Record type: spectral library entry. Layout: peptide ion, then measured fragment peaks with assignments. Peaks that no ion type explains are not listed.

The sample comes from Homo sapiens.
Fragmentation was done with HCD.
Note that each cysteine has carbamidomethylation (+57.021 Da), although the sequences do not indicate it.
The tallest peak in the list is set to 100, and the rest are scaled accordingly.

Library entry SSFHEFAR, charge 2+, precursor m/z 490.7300
m=806.40 h=13 y(6)
m=659.33 h=74 y(5)
m=522.27 h=100 y(4)
m=504.26 h=11 y(4)-H2O
m=459.20 h=3 b(4)
m=431.20 h=5 a(4)
m=414.18 h=6 int. FHE
m=403.70 h=6 y(6)++
m=396.17 h=10 int. FHE-H2O
m=393.23 h=59 y(3)
m=330.17 h=47 y(5)++
m=285.13 h=23 int. FH
m=267.11 h=12 int. HE
m=257.14 h=5 int. FH-CO
m=249.10 h=6 int. HE-H2O
m=246.16 h=10 y(2)
m=239.11 h=3 int. HE-CO
m=229.13 h=4 y(2)-NH3
m=175.12 h=70 y(1)
m=175.07 h=5 b(2)
m=158.09 h=13 y(1)-NH3
m=157.11 h=3 y(1)-H2O
m=157.06 h=16 b(2)-H2O
m=147.08 h=12 a(2)
m=120.08 h=64 F immonium
m=112.09 h=6 R-NH3 immonium
m=110.07 h=58 H immonium
Certainty: 0.90

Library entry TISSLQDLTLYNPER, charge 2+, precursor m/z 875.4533
m=1535.77 h=51 y(13)
m=1248.63 h=71 y(10)
m=1120.57 h=100 y(9)
m=1005.52 h=36 y(8)
m=892.45 h=60 y(7)
m=866.44 h=14 parent-H2O++
m=791.40 h=18 y(6)
m=678.32 h=52 y(5)
m=515.26 h=34 y(4)
m=401.21 h=32 y(3)
m=371.19 h=9 b(4)-H2O
m=302.17 h=11 b(3)
m=215.14 h=43 b(2)
m=197.13 h=8 b(2)-H2O
m=187.14 h=64 a(2)
m=175.12 h=18 y(1)
m=136.08 h=14 Y immonium
Certainty: 0.99

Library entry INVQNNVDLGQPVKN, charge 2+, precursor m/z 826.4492
m=1424.78 h=11 y(13)
m=1325.68 h=11 y(12)
m=1308.66 h=12 y(12)-NH3
m=1197.63 h=42 y(11)
m=1083.59 h=11 y(10)
m=969.54 h=27 y(9)
m=870.48 h=33 y(8)
m=765.38 h=9 b(7)-NH3
m=755.44 h=22 y(7)
m=666.33 h=11 b(6)-NH3
m=642.36 h=45 y(6)
m=457.28 h=91 y(4)
m=327.21 h=15 b(3)
m=325.23 h=39 int. PVK
m=261.16 h=51 y(2)
m=228.14 h=100 b(2)
m=211.11 h=8 b(2)-NH3
Certainty: 0.99

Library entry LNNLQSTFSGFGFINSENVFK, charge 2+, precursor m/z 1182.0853
m=1908.91 h=32 y(17)
m=1891.89 h=25 y(17)-NH3
m=1780.86 h=78 y(16)
m=1762.84 h=9 y(16)-H2O
m=1693.81 h=40 y(15)
m=1592.78 h=57 y(14)
m=1445.71 h=100 y(13)
m=1358.68 h=73 y(12)
m=1301.65 h=20 y(11)
m=1154.59 h=71 y(10)
m=1097.56 h=20 y(9)
m=950.50 h=30 y(8)
m=946.44 h=6 y(17)-NH3++
m=837.41 h=54 y(7)
m=820.38 h=9 y(7)-NH3
m=723.37 h=37 y(6)
m=653.32 h=8 b(6)-NH3
m=636.34 h=16 y(5)
m=583.32 h=15 b(5)
m=566.29 h=19 b(5)-NH3
m=507.29 h=54 y(4)
m=455.26 h=35 b(4)
m=438.24 h=8 b(4)-NH3
m=427.27 h=25 a(4)
m=356.19 h=14 int. NLQ
m=342.18 h=92 b(3)
m=329.18 h=17 int. LQS
m=325.15 h=18 b(3)-NH3
m=311.17 h=5 int. LQS-H2O
m=294.18 h=23 y(2)
m=242.15 h=9 int. LQ
m=229.09 h=16 int. NN
m=228.13 h=56 b(2)
m=211.11 h=6 b(2)-NH3
m=200.14 h=15 a(2)
Certainty: 0.99

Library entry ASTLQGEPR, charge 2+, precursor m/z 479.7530
m=887.46 h=1 y(8)
m=800.43 h=13 y(7)
m=699.38 h=33 y(6)
m=586.30 h=78 y(5)
m=569.27 h=28 y(5)-NH3
m=568.29 h=17 y(5)-H2O
m=458.24 h=70 y(4)
m=440.23 h=1 y(4)-H2O
m=401.22 h=3 y(3)
m=391.71 h=13 y(7)-H2O++
m=383.20 h=4 y(3)-H2O
m=373.21 h=2 b(4)
m=355.20 h=7 b(4)-H2O
m=350.19 h=3 y(6)++
m=345.21 h=3 a(4)
m=343.20 h=1 int. TLQ
m=341.68 h=2 y(6)-NH3++
m=325.19 h=9 int. TLQ-H2O
m=315.13 h=1 int. QGE
m=297.12 h=3 int. QGE-H2O
m=293.65 h=1 y(5)++
m=284.65 h=7 y(5)-H2O++
m=272.17 h=100 y(2)
m=260.13 h=5 b(3)
m=255.15 h=14 y(2)-NH3
m=254.16 h=3 y(2)-H2O
m=242.15 h=7 int. LQ
m=242.11 h=34 b(3)-H2O
m=215.14 h=7 int. TL
m=197.13 h=9 int. TL-H2O
m=187.14 h=22 int. TL-CO
m=175.12 h=12 y(1)
m=159.08 h=3 b(2)
m=158.09 h=2 y(1)-NH3
m=131.08 h=5 a(2)
Certainty: 0.99

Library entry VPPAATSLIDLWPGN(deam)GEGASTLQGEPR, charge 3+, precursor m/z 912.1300
m=1470.69 h=11 y(15)
m=1373.63 h=11 y(14)
m=1316.61 h=10 y(13)
m=1201.58 h=25 y(12)
m=1144.56 h=10 y(11)
m=1078.61 h=22 b(11)
m=1015.52 h=43 y(10)
m=965.54 h=25 b(10)
m=958.49 h=10 y(9)
m=887.46 h=40 y(8)
m=850.51 h=10 b(9)
m=800.43 h=16 y(7)
m=737.42 h=12 b(8)
m=735.85 h=71 y(15)++
m=726.85 h=10 y(15)-H2O++
m=699.38 h=17 y(6)
m=586.30 h=24 y(5)
m=569.27 h=4 y(5)-NH3
m=568.29 h=4 y(5)-H2O
m=458.24 h=33 y(4)
m=456.17 h=19 int. PGN(deam)GE
m=438.24 h=10 int. PPAAT
m=401.22 h=3 y(3)
m=337.19 h=12 int. PPAA
m=327.13 h=10 int. PGN(deam)G
m=272.17 h=100 y(2)
m=270.11 h=10 int. PGN(deam)
m=266.15 h=10 int. PPA
m=255.15 h=10 y(2)-NH3
m=229.12 h=4 int. ID
m=227.10 h=16 int. EP
m=201.12 h=4 int. SL
m=199.11 h=13 int. EP-CO
m=197.13 h=10 b(2)
m=195.11 h=4 int. PP
m=187.07 h=5 int. GE
m=175.12 h=15 y(1)
m=169.13 h=14 a(2)
m=169.10 h=5 int. PA
m=159.09 h=79 W immonium
m=159.08 h=4 int. AS
m=155.08 h=9 int. PG
m=141.10 h=12 int. PA-CO
Certainty: 0.99